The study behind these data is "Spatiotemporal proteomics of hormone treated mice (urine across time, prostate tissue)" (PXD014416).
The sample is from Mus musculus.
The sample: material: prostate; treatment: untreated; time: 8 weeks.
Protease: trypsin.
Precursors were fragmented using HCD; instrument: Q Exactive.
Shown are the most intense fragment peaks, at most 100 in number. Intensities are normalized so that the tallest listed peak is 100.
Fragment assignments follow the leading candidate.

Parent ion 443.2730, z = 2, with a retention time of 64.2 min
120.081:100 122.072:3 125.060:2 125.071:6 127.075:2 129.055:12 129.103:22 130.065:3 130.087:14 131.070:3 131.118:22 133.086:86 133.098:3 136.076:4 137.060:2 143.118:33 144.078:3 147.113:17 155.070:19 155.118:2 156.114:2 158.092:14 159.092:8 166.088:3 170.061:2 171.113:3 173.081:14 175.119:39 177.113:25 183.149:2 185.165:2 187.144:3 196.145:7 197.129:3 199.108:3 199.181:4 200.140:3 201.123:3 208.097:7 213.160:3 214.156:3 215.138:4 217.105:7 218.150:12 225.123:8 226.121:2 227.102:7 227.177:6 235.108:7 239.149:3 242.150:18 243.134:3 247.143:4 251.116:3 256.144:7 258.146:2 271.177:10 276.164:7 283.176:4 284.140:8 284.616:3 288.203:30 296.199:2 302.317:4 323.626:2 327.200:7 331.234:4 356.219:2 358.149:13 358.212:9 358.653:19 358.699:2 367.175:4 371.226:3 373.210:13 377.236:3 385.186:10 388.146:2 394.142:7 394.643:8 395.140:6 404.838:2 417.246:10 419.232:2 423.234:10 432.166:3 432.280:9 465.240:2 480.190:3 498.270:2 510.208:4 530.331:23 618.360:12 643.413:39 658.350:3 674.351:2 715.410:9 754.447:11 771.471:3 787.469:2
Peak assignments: 147.113 = y1 +K; 218.150 = y2 +A; 417.246 = y4 +QA; 530.331 = y5 +L; 643.413 = y6 +I; 243.134 = b2 +EL; 356.219 = b3 +I; 129.103 = y1-H2O; 130.087 = y1-NH3; 200.140 = y2-H2O; 201.123 = y2-NH3; 271.177 = y3-H2O; 225.123 = b2-H2O; 215.138 = a2
Sequence: ELILQAAK
Probability correct: 85%
Next best: none
Bonds covered: 5 of 7
Precursor neutral mass: 884.531 Da